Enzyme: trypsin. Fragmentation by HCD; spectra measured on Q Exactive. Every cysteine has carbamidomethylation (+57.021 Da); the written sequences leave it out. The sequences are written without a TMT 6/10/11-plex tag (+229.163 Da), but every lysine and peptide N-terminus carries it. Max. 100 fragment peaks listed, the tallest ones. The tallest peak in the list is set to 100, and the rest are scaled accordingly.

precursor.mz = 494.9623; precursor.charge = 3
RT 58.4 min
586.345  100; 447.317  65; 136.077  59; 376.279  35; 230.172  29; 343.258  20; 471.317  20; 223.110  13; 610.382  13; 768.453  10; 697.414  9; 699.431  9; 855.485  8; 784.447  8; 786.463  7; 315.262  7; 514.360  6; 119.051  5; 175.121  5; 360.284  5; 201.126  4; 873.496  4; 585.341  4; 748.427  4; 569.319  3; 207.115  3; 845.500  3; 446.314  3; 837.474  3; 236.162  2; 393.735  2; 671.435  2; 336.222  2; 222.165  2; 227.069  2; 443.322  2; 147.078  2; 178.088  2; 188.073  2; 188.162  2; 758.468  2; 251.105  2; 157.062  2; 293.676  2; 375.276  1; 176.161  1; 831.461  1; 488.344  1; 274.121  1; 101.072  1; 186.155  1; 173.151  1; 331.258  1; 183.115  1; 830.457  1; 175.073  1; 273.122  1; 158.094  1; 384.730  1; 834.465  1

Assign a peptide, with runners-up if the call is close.
LQDISSYAK (99%)

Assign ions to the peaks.
101.07 immonium Q; 136.08 immonium Y; 147.08 int(SS-CO); 157.06 int(SS-H2O); 175.07 int(SS); 183.12 int(IS-H2O); 201.13 int(IS); 223.11 int(SY-CO); 230.17 tag ion; 251.11 int(SY); 315.26 a(1); 343.26 b(1); 376.28 y(1); 443.32 a(2); 447.32 y(2); 471.32 b(2); 569.32 b(3)-NH3; 586.35 b(3); 610.38 y(3); 671.44 a(4); 697.41 y(4); 699.43 b(4); 758.47 a(5); 768.45 b(5)-H2O; 784.45 y(5); 786.46 b(5); 845.50 a(6); 855.49 b(6)-H2O; 873.50 b(6)

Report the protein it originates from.
Desmoplakin (Dsp, E9Q557, Mus musculus), residues 2776 to 2784.